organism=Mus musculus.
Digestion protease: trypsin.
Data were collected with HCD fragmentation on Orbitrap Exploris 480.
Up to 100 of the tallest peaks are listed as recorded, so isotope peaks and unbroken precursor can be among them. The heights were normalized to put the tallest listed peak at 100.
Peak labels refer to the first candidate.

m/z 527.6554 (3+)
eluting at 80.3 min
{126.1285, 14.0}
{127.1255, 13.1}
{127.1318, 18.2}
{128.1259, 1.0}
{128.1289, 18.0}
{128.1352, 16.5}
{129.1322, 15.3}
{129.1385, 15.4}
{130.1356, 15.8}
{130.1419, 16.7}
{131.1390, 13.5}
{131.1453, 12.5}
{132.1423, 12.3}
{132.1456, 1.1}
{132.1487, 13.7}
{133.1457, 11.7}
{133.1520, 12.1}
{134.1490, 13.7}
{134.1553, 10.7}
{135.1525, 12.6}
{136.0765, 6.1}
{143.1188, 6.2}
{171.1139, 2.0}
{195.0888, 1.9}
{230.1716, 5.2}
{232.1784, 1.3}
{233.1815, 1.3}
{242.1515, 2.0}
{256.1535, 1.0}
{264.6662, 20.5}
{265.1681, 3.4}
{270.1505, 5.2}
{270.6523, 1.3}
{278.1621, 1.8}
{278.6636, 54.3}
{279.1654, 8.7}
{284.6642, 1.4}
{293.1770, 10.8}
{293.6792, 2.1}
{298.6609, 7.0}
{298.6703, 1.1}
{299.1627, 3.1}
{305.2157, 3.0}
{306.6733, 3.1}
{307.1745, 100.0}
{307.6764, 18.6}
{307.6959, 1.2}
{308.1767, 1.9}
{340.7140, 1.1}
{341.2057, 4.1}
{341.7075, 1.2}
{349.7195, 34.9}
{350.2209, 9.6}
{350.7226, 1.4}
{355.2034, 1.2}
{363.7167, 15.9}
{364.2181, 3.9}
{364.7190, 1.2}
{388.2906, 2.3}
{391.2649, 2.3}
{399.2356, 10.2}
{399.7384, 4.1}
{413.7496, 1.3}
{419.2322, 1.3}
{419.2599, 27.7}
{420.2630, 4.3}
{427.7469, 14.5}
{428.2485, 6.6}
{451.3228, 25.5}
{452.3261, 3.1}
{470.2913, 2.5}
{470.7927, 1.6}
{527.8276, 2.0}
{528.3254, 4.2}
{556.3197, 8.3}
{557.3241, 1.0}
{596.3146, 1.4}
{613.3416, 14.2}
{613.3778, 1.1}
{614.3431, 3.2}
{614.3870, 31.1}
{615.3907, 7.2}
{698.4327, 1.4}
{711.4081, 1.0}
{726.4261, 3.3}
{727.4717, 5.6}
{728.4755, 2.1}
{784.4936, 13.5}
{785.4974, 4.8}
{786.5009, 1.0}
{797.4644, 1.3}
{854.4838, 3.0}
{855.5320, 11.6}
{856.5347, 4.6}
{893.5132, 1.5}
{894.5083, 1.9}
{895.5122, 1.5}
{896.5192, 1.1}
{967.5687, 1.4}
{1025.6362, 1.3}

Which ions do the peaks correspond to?
451.32 = y1, 614.39 = y2, 307.70 = y2++, 727.47 = y3, 784.49 = y4, 855.53 = y5, 1025.64 = y7, 419.26 = b1, 556.32 = b2, 278.66 = b2++, 613.34 = b3, 307.17 = b3++, 726.43 = b4, 363.72 = b4++, 797.46 = b5, 399.24 = b5++, 854.48 = b6, 427.75 = b6++, 967.57 = b7, 270.15 = b2-NH3++, 596.31 = b3-NH3, 298.66 = b3-NH3++, 355.20 = b4-NH3++, 419.23 = b6-NH3++, 391.26 = a1, 698.43 = a4, 143.12 = internal GI-CO, 171.11 = internal GI, 195.09 = internal HG, 242.15 = internal GIA, 136.08 = Imm-Y, 305.22 = tag ion, 126.13 = tag reporter, 127.13 = tag reporter, 127.13 = tag reporter, 128.13 = tag reporter, 128.13 = tag reporter, 128.14 = tag reporter, 129.13 = tag reporter, 129.14 = tag reporter, 130.14 = tag reporter, 130.14 = tag reporter, 131.14 = tag reporter, 131.15 = tag reporter, 132.14 = tag reporter, 132.15 = tag reporter, 132.15 = tag reporter, 133.15 = tag reporter, 133.15 = tag reporter, 134.15 = tag reporter, 134.16 = tag reporter, 135.15 = tag reporter, 270.65 = b2-NH3++ 13C, 279.17 = b2++ 13C, 299.16 = b3-NH3++ 13C, 307.68 = b3++ 13C, 308.18 = b3++ 13C2, 364.22 = b4++ 13C, 364.72 = b4++ 13C2, 399.74 = b5++ 13C, 420.26 = b1 13C, 428.25 = b6++ 13C, 452.33 = y1 13C, 557.32 = b2 13C, 614.34 = b3 13C, 615.39 = y2 13C, 728.48 = y3 13C, 785.50 = y4 13C, 786.50 = y4 13C2, 856.53 = y5 13C

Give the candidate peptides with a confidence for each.
1. (+304.21)-NHGIAGLYK(+304.21) 99%

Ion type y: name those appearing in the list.
y1, y2, y3, y4, y5 and y7.

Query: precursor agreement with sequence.
By calculation the m/z is 527.6517, which means an error of +7.1 ppm.

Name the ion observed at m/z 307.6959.
Identity of m/z 307.6959: y2++ - the last 2 residues (YK), charge 2+.